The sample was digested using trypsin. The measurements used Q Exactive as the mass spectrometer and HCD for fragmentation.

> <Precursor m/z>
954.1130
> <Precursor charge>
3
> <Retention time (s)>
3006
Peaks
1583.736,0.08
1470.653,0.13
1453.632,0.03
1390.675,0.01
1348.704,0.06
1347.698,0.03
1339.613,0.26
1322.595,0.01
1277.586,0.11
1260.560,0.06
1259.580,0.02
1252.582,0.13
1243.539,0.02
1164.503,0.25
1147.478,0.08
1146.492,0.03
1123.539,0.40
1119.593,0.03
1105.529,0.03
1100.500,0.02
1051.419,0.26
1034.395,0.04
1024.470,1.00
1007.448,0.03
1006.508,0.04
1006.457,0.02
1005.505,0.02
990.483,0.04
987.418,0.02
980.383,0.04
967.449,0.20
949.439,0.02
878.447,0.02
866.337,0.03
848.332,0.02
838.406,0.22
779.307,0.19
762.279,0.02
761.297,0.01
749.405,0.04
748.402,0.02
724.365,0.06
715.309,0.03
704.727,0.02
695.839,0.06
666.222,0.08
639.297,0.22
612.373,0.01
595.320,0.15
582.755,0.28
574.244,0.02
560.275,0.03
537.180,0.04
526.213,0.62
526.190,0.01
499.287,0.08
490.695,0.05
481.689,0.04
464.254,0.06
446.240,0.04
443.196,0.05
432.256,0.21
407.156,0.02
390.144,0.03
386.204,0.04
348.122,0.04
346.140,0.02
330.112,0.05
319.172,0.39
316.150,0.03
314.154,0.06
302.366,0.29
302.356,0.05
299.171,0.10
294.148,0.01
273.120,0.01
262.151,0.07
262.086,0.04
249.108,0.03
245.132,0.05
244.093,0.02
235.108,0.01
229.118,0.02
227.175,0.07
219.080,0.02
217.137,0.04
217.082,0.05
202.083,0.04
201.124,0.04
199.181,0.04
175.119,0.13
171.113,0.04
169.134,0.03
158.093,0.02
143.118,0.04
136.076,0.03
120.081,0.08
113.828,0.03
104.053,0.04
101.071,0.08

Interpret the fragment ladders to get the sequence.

With a charge of 3+, the precursor at m/z 954.1130 amounts to 2859.317 Da as a neutral molecule.

Beginning at water plus a proton (19.018), read the y ions from the C-terminus:
y1 175.119: +156.101 = R
y2 262.151: +87.032 = S
y3 319.172: +57.021 = G
y4 432.256: +113.084 = L/I
y5 595.320: +163.064 = Y
y6 724.365: +129.045 = E
y7 838.406: +114.041 = N
y8 967.449: +129.043 = E
y9 1024.470: +57.021 = G
y10 1123.539: +99.069 = V
y11 1252.582: +129.043 = E
y12 1339.613: +87.031 = S
y13 1470.653: +131.040 = M
y14 1583.736: +113.083 = L/I
Delta (MH+ - last y): 1276.59 = an open gap

From the N-terminus, the b series, with one proton (1.007) as its origin:
b2 262.086: +261.079 = possibly C(+57.02) + T, or M(+15.99) + N (order not shown)
b3 390.144: +128.058 = Q
b4 537.180: +147.036 = M(+15.99)
b5 666.222: +129.042 = E
b6 779.307: +113.085 = L/I
b7 866.337: +87.030 = S
b8 980.383: +114.046 = N
b9 1051.419: +71.036 = A
b10 1164.503: +113.084 = L/I
b11 1277.586: +113.083 = L/I
b12 1390.675: +113.089 = L/I

Combined: [261.079]QM(+15.99)ELSNALLLMSEVGENEYLGSR. These steps give only the mass of each gap. I and L are not distinguished.

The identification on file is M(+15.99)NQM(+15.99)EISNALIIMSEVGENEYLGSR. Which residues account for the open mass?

261.079: M(+15.99)N, 261.078 by calculation
Whole peptide: calculated 2859.309 Da, measured 2859.317.

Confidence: near certain
Labelled peaks: Q immonium = 101.071, M immonium = 104.053, Y immonium = 136.076, y1-NH3 = 158.093, y1 = 175.119, int. LI-CO = 199.181, int. IS = 201.124, int. SN = 202.083, int. SE = 217.082, int. IM-CO = 217.137, int. MS = 219.080, int. LI = 227.175, int. EV = 229.118, int. EN = 244.093, int. IM = 245.132, b2 = 262.086, y2 = 262.151, int. SNA = 273.120, int. SEV = 316.150, y3 = 319.172, int. MSE-H2O = 330.112, int. MSE = 348.122, int. ISNA = 386.204, b3 = 390.144, int. NEY = 407.156, y4 = 432.256, b4 = 537.180, y5 = 595.320, b5 = 666.222, b6-CH4SO = 715.309, y6 = 724.365, b6-H2O = 761.297, b6-NH3 = 762.279, b6 = 779.307, y7 = 838.406, b7-H2O = 848.332, b7 = 866.337, y8-H2O = 949.439, y8 = 967.449, b8 = 980.383, b9-CH4SO = 987.418, y9-H2O = 1006.457, y9-NH3 = 1007.448, y9 = 1024.470, b9-NH3 = 1034.395, b9 = 1051.419, b10-CH4SO = 1100.500, y10-H2O = 1105.529, y10 = 1123.539, b10-H2O = 1146.492, b10-NH3 = 1147.478, b10 = 1164.503, y11 = 1252.582, b11-H2O = 1259.580, b11-NH3 = 1260.560, b11 = 1277.586, y12-NH3 = 1322.595, y12 = 1339.613, b12 = 1390.675, y13-NH3 = 1453.632, y13 = 1470.653, y14 = 1583.736
Likely interfering peptide: GLQFLDLIQEGNIGLM(+15.99)K, charge 2, m/z 953.02; its peaks: b2 = 171.113, y2 = 294.148, b3 = 299.171, b4 = 446.240, y4 = 464.254, y7 = 748.402, y9 = 1005.505